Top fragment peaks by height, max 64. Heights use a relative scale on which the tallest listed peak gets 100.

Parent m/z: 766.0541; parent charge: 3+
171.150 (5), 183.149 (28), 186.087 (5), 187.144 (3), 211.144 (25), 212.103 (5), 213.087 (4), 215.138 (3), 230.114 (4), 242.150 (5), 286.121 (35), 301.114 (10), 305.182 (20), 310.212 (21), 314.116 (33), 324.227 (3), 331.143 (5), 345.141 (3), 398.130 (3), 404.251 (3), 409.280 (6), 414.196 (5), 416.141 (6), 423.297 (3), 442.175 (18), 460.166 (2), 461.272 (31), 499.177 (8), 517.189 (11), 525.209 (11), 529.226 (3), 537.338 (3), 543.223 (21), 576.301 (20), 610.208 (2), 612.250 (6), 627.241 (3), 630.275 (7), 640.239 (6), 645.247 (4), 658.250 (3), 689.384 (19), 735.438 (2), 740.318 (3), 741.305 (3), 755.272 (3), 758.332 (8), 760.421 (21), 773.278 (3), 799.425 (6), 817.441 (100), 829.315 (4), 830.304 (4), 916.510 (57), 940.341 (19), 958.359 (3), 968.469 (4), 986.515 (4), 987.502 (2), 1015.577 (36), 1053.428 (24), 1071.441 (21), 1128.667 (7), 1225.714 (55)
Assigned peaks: 305.182 y3 +GTK; 404.251 y4 +V; 461.272 y5 +G; 576.301 y6 +D; 689.384 y7 +I; 760.421 y8 +A; 817.441 y9 +G; 916.510 y10 +V; 1015.577 y11 +V; 1128.667 y12 +I; 1225.714 y13 +P; 314.116 b3 +C(pyrocam)GI; 442.175 b4 +Q; 543.223 b5 +T; 658.250 b6 +D; 773.278 b7 +D; 830.304 b8 +G; 958.359 b9 +Q; 1071.441 b10 +L; 799.425 y9-H2O; 525.209 b5-H2O; 640.239 b6-H2O; 755.272 b7-H2O; 940.341 b9-H2O; 1053.428 b10-H2O; 286.121 a3; 183.149 internal LP-CO; 186.087 internal GQ; 211.144 internal LP; 212.103 internal QT-H2O; 230.114 internal QT; 242.150 internal IQ; 301.114 internal DGQ; 310.212 internal PIV; 324.227 internal LPI; 345.141 internal QTD; 409.280 internal PIVV; 414.196 internal DGQL; 416.141 internal DDGQ; 423.297 internal LPIV; 460.166 internal QTDD; 537.338 internal PIVVGA
Match: C(pyrocam)GIQTDDGQLPIVVGAIDGVGTK
Estimated confidence: 70%
Not ruled out: another sequence or form, 30%

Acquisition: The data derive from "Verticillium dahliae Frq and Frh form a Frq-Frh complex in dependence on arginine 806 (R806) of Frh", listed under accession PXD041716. organism=Verticillium dahliae JR2. Recorded for this sample: strain: JR2; material: mycelium; medium: simulated xylem medium; time: 2 days; extract: GFP pull-down eluate. The digest was prepared with trypsin. The instrument used was Q Exactive HF. Peaks come from MaxQuant's processed lists, in which most multiply charged fragments are given as 1+.